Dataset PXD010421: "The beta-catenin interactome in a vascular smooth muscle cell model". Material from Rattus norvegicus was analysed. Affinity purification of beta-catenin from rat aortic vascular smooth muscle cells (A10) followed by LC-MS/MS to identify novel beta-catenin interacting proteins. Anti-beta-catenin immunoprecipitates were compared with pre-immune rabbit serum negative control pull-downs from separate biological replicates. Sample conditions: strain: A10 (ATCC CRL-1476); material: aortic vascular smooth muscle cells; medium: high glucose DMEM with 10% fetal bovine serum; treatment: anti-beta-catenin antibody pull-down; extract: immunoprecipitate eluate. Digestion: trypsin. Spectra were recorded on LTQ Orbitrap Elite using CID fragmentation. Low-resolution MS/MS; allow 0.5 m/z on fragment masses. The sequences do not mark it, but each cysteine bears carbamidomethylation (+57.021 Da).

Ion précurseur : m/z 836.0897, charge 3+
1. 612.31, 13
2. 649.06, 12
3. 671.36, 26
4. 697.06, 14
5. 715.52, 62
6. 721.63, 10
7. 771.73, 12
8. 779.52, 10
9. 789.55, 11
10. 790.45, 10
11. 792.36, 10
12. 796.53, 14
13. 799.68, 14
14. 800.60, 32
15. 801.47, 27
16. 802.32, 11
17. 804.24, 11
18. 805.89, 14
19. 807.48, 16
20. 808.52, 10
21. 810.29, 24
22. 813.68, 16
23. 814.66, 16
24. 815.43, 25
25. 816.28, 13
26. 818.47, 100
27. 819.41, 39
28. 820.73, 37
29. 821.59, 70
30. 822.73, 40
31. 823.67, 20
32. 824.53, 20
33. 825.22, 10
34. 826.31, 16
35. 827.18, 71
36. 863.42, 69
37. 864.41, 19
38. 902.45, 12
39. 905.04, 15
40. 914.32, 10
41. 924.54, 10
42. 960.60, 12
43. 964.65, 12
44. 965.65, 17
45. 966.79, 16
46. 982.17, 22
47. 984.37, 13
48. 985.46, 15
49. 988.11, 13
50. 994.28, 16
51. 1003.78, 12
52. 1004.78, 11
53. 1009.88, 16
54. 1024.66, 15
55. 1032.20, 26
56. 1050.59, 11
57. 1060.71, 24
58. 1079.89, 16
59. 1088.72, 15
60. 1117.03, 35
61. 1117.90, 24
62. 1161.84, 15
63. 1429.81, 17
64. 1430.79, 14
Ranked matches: unidentified